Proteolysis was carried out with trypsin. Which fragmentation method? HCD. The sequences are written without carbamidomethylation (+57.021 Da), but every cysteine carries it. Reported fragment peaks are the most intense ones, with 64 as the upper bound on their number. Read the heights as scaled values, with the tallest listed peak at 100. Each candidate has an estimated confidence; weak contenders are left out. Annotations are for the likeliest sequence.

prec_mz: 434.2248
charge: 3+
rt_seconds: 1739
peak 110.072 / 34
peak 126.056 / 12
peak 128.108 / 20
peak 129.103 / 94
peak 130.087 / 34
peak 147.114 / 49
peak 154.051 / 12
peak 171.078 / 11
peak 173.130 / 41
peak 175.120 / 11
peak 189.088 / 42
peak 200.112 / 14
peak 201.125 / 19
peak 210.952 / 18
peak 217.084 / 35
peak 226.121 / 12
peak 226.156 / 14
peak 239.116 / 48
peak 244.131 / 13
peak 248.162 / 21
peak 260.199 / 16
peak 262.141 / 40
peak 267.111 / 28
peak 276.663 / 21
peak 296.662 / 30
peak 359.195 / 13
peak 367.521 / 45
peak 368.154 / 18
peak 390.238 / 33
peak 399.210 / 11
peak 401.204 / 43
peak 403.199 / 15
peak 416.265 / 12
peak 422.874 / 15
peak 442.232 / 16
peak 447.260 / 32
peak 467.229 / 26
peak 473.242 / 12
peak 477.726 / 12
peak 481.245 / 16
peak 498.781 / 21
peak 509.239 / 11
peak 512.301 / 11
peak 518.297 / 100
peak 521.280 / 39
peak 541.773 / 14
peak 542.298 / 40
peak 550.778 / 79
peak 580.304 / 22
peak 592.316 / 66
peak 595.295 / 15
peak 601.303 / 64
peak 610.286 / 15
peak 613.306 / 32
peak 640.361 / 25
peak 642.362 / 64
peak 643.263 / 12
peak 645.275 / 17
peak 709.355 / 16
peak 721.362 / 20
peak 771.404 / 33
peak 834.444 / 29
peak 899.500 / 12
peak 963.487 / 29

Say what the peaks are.
y1 at 147.114; y2 at 262.141; y3 at 390.238; y4 at 521.280; y5 at 592.316; y5^2 at 296.662; y6 at 721.362; y7 at 834.444; y8 at 963.487; y9^2 at 550.778; y9^3 at 367.521; y10^2 at 601.303; y10^3 at 401.204; b2 at 201.125; b4 at 467.229; b6 at 709.355; y1-18 at 129.103; y1-17 at 130.087; y2-18 at 244.131; y8-18^2 at 473.242; y9-18^2 at 541.773; a2 at 173.130; int. THEL at 481.245; int. HELQ[Deamidated] at 509.239; Imm-H at 110.072

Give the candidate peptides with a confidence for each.
VTHELQ[Deamidated]AMKDK
Est. probability: 99%